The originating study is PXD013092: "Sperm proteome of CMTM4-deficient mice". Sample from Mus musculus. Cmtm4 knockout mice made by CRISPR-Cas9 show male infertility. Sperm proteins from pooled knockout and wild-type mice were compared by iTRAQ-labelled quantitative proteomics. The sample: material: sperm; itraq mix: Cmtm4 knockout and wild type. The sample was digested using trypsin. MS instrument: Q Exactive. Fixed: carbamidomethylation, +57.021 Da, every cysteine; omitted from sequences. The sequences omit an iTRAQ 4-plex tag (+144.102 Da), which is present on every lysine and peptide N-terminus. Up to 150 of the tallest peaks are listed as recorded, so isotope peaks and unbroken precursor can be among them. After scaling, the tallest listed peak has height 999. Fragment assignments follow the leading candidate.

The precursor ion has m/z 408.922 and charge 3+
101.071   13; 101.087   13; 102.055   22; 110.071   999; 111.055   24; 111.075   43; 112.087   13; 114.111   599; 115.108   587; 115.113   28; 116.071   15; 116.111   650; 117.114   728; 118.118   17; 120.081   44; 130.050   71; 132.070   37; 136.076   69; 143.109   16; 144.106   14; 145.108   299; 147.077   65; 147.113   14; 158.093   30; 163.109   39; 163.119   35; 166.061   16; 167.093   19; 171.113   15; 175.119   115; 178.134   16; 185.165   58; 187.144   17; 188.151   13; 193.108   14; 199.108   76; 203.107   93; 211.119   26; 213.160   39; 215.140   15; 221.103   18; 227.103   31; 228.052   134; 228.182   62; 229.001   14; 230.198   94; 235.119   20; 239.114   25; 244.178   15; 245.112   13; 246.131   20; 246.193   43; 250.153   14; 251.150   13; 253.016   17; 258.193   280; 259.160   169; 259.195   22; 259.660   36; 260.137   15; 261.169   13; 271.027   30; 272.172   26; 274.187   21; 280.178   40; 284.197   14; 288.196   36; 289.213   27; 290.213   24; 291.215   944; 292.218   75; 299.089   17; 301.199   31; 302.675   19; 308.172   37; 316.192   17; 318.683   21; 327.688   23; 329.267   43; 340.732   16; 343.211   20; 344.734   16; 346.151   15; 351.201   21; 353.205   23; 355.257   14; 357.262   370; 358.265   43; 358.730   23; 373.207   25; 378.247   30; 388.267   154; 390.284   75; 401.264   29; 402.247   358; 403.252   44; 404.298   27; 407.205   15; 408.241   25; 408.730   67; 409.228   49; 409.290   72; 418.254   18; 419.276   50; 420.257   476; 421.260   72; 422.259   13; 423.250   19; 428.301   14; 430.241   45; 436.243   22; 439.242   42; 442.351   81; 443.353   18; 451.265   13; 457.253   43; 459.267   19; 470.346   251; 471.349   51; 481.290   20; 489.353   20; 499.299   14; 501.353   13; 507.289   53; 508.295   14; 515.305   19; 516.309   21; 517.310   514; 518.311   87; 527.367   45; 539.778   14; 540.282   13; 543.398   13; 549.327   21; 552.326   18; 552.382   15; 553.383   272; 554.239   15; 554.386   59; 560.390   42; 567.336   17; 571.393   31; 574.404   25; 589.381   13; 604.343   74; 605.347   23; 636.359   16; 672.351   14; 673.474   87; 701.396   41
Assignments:
- 291.215: y1+
- 420.257: y2+
- 517.310: y3+
- 259.160: y3++
- 327.688: y4++
- 258.193: b1+
- 357.262: b2+
- 470.346: b3+
- 571.393: b4+
- 274.187: y1-NH3+
- 402.247: y2-H2O+
- 499.299: y3-H2O+
- 250.153: y3-H2O++
- 636.359: y4-H2O+
- 318.683: y4-H2O++
- 553.383: b4-H2O+
- 230.198: a1+
- 329.267: a2+
- 442.351: a3+
- 543.398: a4+
- 185.165: internal-VL-CO
- 187.144: internal-LT-CO
- 199.108: internal-PE-CO
- 211.119: internal-TH-CO
- 213.160: internal-VL
- 215.140: internal-LT
- 221.103: internal-TH-H2O
- 227.103: internal-PE
- 235.119: internal-HP
- 239.114: internal-TH
- 451.265: internal-VLTH
- 102.055: immonium E
- 110.071: immonium H
- 145.108: whole tag
- 114.111: tag reporter
- 115.108: tag reporter
- 115.113: tag reporter
- 116.111: tag reporter
- 117.114: tag reporter
- 111.075: immonium H isotope
- 118.118: tag reporter isotope
- 259.195: b1+ isotope
- 259.660: y3++ isotope
- 292.218: y1+ isotope
- 358.265: b2+ isotope
- 403.252: y2-H2O+ isotope
- 421.260: y2+ isotope
- 422.259: y2+ 2nd isotope
- 443.353: a3+ isotope
- 471.349: b3+ isotope
- 518.311: y3+ isotope
- 554.386: b4-H2O+ isotope
Best candidate: LVLTHPEK
Confidence: 0.99
Modifications: only the fixed ones; Elemental formula: C51[13C]6H97N13[15N]2O14; Bonds covered: 7 of 7; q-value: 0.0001; Observed mass: 1223.744 Da; Stretches of unproven order: none